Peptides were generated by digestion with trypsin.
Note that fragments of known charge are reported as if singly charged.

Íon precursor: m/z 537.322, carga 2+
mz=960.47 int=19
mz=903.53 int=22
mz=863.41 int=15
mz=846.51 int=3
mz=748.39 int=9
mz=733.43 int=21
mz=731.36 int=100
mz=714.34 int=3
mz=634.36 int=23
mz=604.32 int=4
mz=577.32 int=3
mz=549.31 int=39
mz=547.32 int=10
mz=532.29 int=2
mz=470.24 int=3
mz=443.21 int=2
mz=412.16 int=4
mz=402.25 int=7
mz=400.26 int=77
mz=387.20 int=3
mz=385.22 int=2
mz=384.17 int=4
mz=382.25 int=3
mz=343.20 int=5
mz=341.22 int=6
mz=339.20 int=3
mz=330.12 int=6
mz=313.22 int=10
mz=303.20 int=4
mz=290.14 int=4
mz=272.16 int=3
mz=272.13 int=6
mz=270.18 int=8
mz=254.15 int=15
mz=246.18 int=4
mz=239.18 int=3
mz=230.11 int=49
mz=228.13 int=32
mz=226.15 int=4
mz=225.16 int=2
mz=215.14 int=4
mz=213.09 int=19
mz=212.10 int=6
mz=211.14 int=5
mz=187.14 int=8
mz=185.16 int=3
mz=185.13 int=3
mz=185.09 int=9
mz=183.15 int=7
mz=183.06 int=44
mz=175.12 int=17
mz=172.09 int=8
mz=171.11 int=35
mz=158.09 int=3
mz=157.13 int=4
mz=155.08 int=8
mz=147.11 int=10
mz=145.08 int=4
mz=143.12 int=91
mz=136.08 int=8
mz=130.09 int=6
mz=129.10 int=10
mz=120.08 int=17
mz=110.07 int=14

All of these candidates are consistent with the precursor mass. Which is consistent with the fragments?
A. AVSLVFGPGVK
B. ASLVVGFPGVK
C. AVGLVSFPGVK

C - AVGLVSFPGVK.

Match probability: 0.99
Peak assignments: imm F (120.08), y1-H2O (129.10), y1-NH3 (130.09), a2 (143.12), y1 (147.11), int. PG (155.08), b2 (171.11), b3 (228.13), y2 (246.18), int. PGV (254.15), int. VGL (270.18), y3 (303.20), a4 (313.22), b4 (341.22), y4-H2O (382.25), y4 (400.26), y5 (547.32), y6 (634.36), y7 (733.43), y8 (846.51), y9 (903.53)